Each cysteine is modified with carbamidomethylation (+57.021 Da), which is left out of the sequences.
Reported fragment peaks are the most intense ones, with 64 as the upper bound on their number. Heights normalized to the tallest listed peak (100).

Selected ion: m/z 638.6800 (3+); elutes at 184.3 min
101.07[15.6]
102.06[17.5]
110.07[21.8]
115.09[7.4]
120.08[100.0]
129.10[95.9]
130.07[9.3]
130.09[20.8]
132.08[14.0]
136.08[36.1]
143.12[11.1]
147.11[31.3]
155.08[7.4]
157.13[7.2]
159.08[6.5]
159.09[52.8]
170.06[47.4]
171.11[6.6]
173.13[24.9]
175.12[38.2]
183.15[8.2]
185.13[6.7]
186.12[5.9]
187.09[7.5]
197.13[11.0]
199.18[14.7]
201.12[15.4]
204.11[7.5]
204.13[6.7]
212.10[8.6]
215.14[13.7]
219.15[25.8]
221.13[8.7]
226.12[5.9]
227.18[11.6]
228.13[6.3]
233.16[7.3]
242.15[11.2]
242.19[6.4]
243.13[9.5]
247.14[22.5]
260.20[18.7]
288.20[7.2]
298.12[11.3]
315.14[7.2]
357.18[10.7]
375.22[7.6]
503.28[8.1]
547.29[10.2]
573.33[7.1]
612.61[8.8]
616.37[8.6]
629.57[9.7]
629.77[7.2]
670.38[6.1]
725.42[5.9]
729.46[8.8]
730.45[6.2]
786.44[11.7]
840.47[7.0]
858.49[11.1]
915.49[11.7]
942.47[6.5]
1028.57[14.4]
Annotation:
ion	m/z
y1 +K	147.11
y2 +L	260.20
y3 +D	375.22
y4 +Q	503.28
y5 +L	616.37
y6 +L	729.46
y7 +E	858.49
b2 +WQ	315.14
b7	942.47
y1-H2O	129.10
y1-NH3	130.09
y2-H2O	242.19
y11-H2O(2+)	670.38
b2-NH3	298.12
int LQD	357.18
immonium Q	101.07
immonium E	102.06
immonium W	159.09
Ranked matches:
1) WQQLKEEIELLQDLK selected as M+1 | medium
2) WQQ(+0.98)LKEEIELLQDLK | very low
Deamidation and a 13C precursor both add about 1 Da.
Protein match: PHD finger protein 11 (PHF11, Q9UIL8)
Position in protein: 293-307
Precursor neutral mass: 1913.018 Da (M+1 peak)

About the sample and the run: Biological source: Homo sapiens. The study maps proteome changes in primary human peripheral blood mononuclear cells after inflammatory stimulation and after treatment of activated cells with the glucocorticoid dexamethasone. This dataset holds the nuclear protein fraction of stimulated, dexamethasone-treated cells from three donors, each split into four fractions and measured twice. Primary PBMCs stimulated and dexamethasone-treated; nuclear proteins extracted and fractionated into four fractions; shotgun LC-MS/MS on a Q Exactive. Recorded for this sample: material: peripheral blood mononuclear cells; treatment: inflammatory stimulation plus dexamethasone; extract: nuclear proteins; method: Q Exactive LC-MS/MS. Proteolysis was carried out with trypsin. Fragmentation mode: HCD.